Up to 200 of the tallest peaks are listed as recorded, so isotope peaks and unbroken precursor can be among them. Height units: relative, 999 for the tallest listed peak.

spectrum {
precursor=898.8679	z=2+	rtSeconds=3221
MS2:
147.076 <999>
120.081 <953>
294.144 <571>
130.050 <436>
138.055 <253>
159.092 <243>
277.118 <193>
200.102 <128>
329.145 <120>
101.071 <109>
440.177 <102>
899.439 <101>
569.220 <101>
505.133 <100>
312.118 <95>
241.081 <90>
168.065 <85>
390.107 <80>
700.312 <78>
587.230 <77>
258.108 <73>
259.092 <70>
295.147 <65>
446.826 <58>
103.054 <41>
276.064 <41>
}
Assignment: EEAQEIDC(+57.02)NDEAVFQ, probable, 90%
Mods: carbamidomethylation on C8; Theoretical neutral mass: 1795.7207 Da; Precursor mass error: +0.3 ppm; Share of listed intensity explained: 85%; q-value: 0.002; Precursor neutral mass: 1795.721 Da; Peptide ends: one end was not made by the enzyme; Order taken from the database: A3-E5, D7-V13
Annotated peaks:
ion	m/z
immonium Q	101.07
immonium F	120.08
y1-NH3	130.05
y1	147.08
internal-AQ	200.10
b2-H2O	241.08
internal-QE	258.11
b2	259.09
internal-DC(+57.02)	276.06
y2-NH3	277.12
y2	294.14
y2 iso1	295.15
b3-H2O	312.12
internal-EAQ	329.15
internal-DC(+57.02)N	390.11
b4-H2O	440.18
internal-DC(+57.02)ND	505.13
b5-H2O	569.22
b5	587.23
b6	700.31

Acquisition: The sample was prepared from Mus musculus. The study used heparin affinity proteomics to identify heparin-binding proteins in pancreas and plasma of normal mice and mice with caerulein-induced acute pancreatitis. This dataset covers the heparin-bound fraction of plasma from normal mice and mice with acute pancreatitis. Experimental condition: strain: CD1; material: plasma; extract: heparin-bound fraction; health: normal pancreas. The peptides result from digestion with trypsin. Source instrument: Q Exactive.